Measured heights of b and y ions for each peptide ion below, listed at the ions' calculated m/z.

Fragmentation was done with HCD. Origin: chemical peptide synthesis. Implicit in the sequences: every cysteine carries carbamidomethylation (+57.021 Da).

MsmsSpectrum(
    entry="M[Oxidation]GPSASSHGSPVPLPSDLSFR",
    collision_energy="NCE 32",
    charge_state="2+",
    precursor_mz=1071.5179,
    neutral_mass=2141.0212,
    peak_mz=[175.119,302.117,322.187,409.219,460.186,522.303,637.330,724.362,754.896,771.309,798.412,821.415,828.331,841.928,877.447,915.362,934.499,969.489,998.000,1031.552,1111.484,1130.620,1227.673,1314.705,1321.620,1371.727,1508.786,1595.818,1620.732,1682.850,1753.887],
    i=[12,2,4,8,2,42,4,4,12,10,6,67,6,10,8,21,6,23,15,100,23,4,77,19,12,54,17,12,4,8,2],
    label=["y_1","b_3","y_2","y_3","b_5","y_4","y_5","y_6","y_14(2+)","b_8","y_15(2+)","y_7","b_9","y_16(2+)","y_17(2+)","b_10","y_8","y_19(2+)","y_20(2+)","y_9","b_12","y_10","y_11","y_12","b_14","y_13","y_14","y_15","b_17","y_16","y_17"]
)

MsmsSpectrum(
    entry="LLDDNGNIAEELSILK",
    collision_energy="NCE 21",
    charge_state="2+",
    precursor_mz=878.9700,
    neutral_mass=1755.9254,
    peak_mz=[147.113,227.175,260.197,342.202,373.281,457.229,460.313,571.272,573.397,628.294,650.859,702.440,742.337,765.886,822.428,831.482,855.421,902.519,926.458,1015.603,1055.500,1129.646,1184.543,1186.668,1297.627,1300.711,1384.659,1415.738,1497.743,1530.765,1610.827],
    i=[14,26,32,17,11,16,31,13,13,4,1,20,9,31,18,29,27,100,6,23,5,14,5,23,6,13,3,12,6,28,3],
    label=["y_1","b_2","y_2","b_3","y_3","b_4","y_4","b_5","y_5","b_6","y_12(2+)","y_6","b_7","y_14(2+)","y_15(2+)","y_7","b_8","y_8","b_9","y_9","b_10","y_10","b_11","y_11","b_12","y_12","b_13","y_13","b_14","y_14","b_15"]
)

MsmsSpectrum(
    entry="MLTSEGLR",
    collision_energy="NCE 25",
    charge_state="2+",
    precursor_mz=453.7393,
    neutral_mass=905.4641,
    peak_mz=[175.119,245.132,331.677,345.224,346.180,474.267,561.299,662.347,775.431],
    i=[2,24,2,6,4,6,19,100,18],
    label=["y_1","b_2","y_6(2+)","y_3","b_3","y_4","y_5","y_6","y_7"]
)

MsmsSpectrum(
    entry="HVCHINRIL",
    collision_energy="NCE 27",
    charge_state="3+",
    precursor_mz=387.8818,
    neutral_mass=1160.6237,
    peak_mz=[132.102,237.135,245.186,267.616,314.711,324.158,381.179,383.240,397.165,401.287,459.230,463.255,512.790,515.330,515.772,534.224,628.414,765.473],
    i=[5,11,1,23,3,3,2,16,11,6,9,17,14,100,1,36,50,8],
    label=["y_1","b_2","y_2","b_4(2+)","y_5(2+)","b_5(2+)","b_6(2+)","y_6(2+)","b_3","y_3","b_7(2+)","y_7(2+)","y_8(2+)","y_4","b_8(2+)","b_4","y_5","y_6"]
)

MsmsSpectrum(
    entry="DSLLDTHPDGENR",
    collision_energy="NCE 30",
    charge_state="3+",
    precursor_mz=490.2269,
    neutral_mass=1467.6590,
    peak_mz=[175.119,203.066,289.162,316.150,344.156,412.686,463.210,475.226,520.723,577.265,590.253,633.807,677.323,687.306,824.365],
    i=[6,15,9,5,7,18,24,14,40,85,5,34,2,100,5],
    label=["y_1","b_2","y_2","b_3","y_6(2+)","y_7(2+)","y_8(2+)","y_4","y_9(2+)","y_10(2+)","y_5","y_11(2+)","y_12(2+)","y_6","y_7"]
)

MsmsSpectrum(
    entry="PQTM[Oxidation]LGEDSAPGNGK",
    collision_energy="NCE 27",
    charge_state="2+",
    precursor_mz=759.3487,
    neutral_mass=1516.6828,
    peak_mz=[147.113,204.134,226.119,318.177,327.166,375.199,472.251,474.202,543.289,587.286,630.321,644.307,646.793,710.822,745.348,773.350,874.390,888.377,931.412,975.409,1044.496,1046.446,1191.531,1292.579,1314.563],
    i=[2,9,42,5,13,6,100,12,9,19,20,2,5,5,13,9,8,14,38,4,17,24,8,31,1],
    label=["y_1","y_2","b_2","y_3","b_3","y_4","y_5","b_4","y_6","b_5","y_7","b_6","y_13(2+)","y_14(2+)","y_8","b_7","y_9","b_8","y_10","b_9","y_11","b_10","y_12","y_13","b_13"]
)

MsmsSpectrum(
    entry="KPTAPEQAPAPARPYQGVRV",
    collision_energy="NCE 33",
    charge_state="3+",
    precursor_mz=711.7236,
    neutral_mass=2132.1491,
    peak_mz=[226.155,274.187,327.203,398.240,430.277,571.825,607.344,655.870,658.359,691.389,752.394,755.418,818.452,819.939,823.431,868.466,903.984,954.508,1003.034],
    i=[42,1,3,16,1,3,2,29,2,17,1,19,8,17,2,100,30,44,47],
    label=["b_2","y_2","b_3","b_4","y_4","y_10(2+)","y_11(2+)","y_12(2+)","b_13(2+)","y_13(2+)","b_7","y_14(2+)","y_7","y_15(2+)","b_8","y_16(2+)","y_17(2+)","y_18(2+)","y_19(2+)"]
)

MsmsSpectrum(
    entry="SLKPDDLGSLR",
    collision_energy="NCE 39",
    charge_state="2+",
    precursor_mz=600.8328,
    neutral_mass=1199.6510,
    peak_mz=[175.119,201.123,288.203,432.257,436.727,500.775,545.341,660.367,775.394,872.447,1000.542],
    i=[16,6,2,6,4,7,36,24,10,100,6],
    label=["y_1","b_2","y_2","y_4","y_8(2+)","y_9(2+)","y_5","y_6","y_7","y_8","y_9"]
)

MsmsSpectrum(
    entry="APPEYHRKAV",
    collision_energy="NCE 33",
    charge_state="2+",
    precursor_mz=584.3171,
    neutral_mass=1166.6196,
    peak_mz=[169.097,266.150,490.259,500.272,525.778,548.799,610.378,773.442,902.484,999.537],
    i=[15,2,4,25,3,58,7,12,10,100],
    label=["b_2","b_3","b_8(2+)","y_8(2+)","b_9(2+)","y_9(2+)","y_5","y_6","y_7","y_8"]
)